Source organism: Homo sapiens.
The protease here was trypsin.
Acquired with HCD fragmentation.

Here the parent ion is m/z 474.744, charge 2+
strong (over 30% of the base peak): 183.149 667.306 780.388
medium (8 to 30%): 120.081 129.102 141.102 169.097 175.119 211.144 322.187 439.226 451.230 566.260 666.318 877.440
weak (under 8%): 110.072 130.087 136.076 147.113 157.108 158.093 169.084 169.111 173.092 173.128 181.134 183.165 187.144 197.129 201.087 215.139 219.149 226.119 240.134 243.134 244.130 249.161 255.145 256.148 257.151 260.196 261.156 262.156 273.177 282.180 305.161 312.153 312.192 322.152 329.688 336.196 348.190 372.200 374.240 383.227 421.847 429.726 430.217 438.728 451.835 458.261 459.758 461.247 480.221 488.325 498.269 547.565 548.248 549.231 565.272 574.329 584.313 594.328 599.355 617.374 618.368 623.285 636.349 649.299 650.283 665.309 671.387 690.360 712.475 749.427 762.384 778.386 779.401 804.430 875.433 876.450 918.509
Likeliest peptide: APITN[+0.9840]EFR
Confidence: 0.99
Modified residues: deamidation on N5
Molecular formula: C42H65N11O14
Calculated monoisotopic mass: 947.4712 Da
Matched intensity: 68%
Backbone bonds with an ion: 7 of 7
Protein match: Nuclear protein AMMECR1 (AMMECR1, Q9Y4X0)
Residues: 282-289
Taxon: Homo sapiens
Fragment ions: 120.081 (imm(F)) | 141.102 (a2) | 157.108 (y1-H2O) | 158.093 (y1-NH3) | 169.097 (b2) | 175.119 (y1) | 183.149 (internal PI-CO) | 187.144 (internal IT-CO) | 197.129 (internal IT-H2O) | 211.144 (internal PI) | 215.139 (internal IT) | 282.180 (b3) | 305.161 (y2-NH3) | 312.192 (internal PIT) | 322.187 (y2) | 383.227 (b4) | 430.217 (y7-H2O(2+)) | 439.226 (y7(2+)) | 451.230 (y3) | 548.248 (y4-H2O) | 549.231 (y4-NH3) | 566.260 (y4) | 649.299 (y5-H2O) | 650.283 (y5-NH3) | 667.306 (y5) | 762.384 (y6-H2O) | 780.388 (y6) | 877.440 (y7)